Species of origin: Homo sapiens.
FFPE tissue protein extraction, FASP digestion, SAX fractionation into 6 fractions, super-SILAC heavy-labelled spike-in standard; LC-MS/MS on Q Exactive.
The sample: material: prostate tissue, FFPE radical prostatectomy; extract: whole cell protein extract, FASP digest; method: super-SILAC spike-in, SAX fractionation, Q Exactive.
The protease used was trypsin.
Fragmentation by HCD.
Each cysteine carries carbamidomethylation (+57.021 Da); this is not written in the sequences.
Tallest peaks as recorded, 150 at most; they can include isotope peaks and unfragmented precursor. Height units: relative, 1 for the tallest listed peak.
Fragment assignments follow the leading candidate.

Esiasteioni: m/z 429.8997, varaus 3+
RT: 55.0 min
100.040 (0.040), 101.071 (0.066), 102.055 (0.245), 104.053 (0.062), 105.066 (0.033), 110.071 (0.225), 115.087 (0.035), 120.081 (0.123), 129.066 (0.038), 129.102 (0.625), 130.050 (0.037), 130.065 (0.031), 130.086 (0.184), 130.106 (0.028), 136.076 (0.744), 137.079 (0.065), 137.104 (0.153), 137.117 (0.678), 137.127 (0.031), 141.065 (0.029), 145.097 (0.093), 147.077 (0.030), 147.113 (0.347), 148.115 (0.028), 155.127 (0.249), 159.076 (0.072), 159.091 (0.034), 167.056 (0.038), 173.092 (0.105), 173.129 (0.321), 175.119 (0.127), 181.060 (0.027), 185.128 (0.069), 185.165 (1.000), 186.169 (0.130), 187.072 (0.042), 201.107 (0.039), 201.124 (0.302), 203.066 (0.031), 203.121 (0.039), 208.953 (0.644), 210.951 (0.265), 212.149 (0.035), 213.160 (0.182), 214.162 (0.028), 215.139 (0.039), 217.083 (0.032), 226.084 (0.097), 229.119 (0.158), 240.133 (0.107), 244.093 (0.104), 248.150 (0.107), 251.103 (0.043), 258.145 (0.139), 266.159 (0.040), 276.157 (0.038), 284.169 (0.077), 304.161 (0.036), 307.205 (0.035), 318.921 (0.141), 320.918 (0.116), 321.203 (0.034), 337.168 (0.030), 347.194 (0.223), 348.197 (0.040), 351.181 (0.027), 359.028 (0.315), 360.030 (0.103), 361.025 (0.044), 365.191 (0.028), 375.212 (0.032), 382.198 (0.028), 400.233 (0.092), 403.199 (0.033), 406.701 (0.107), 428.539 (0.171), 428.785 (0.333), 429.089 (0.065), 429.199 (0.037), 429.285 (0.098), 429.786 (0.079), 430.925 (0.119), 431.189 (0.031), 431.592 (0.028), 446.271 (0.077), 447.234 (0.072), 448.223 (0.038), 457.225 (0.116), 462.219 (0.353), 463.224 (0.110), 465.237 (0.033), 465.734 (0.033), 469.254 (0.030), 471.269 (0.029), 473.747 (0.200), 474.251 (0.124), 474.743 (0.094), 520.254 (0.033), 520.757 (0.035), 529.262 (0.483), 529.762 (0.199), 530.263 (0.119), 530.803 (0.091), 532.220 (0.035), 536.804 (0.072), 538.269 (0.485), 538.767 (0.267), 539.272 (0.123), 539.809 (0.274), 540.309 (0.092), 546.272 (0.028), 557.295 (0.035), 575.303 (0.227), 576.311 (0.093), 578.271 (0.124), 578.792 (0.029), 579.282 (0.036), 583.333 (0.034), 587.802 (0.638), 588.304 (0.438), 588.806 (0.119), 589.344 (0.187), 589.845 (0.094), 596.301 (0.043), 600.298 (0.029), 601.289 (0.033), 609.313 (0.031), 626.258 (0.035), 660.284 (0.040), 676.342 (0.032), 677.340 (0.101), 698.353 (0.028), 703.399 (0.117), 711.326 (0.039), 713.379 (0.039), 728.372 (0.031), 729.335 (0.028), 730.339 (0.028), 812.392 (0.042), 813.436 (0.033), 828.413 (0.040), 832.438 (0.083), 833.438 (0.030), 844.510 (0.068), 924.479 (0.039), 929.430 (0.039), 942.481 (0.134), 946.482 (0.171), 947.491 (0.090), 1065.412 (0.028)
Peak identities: a2 185.165; y10²⁺ 587.802; y1-H2O 129.102; y9²⁺ 538.269; y9-H2O²⁺ 529.262; y10²⁺ M+1 588.304; y4 462.219; y1 147.113; y9²⁺ M+1 538.767; immonium E 102.055; y5 575.303; y3 347.194; y8²⁺ 473.747; y9-H2O²⁺ M+1 529.762; y1-NH3 130.086; b2 213.160; y8 946.482; y2-H2O 258.145; a2 M+1 186.169; y8²⁺ M+1 474.251; y9²⁺ M+2 539.272; y9-H2O²⁺ M+2 530.263; y10²⁺ M+2 588.806; y6 703.399; y4 M+1 463.224; y5 M+1 576.311; y8 M+1 947.491; y7 832.438; y3 M+1 348.197; b6 713.379; b8-NH3 924.479; y2 276.157; internal IN[Deamidated]AE 429.199; y10-NH3²⁺ 579.282; y5-H2O 557.295; y8-NH3²⁺ 465.237; y8-NH3²⁺ M+1 465.734; y7 M+1 833.438; y10-H2O²⁺ 578.792; y1 M+1 148.115; b2 M+1 214.162
Ranked matches:
1. IVENEKIN[Deamidated]AEK - near certain
PTMs: deamidation on N8
Molecular formula: C55H94N14O21
Calculated monoisotopic mass: 1286.6718 Da
Precursor mass error: +4.2 ppm
Backbone bonds with an ion: 10 of 10
From protein: Protein dpy-30 homolog (DPY30, Q9C005)
Protein's organism: Homo sapiens
Precursor neutral mass: 1286.677 Da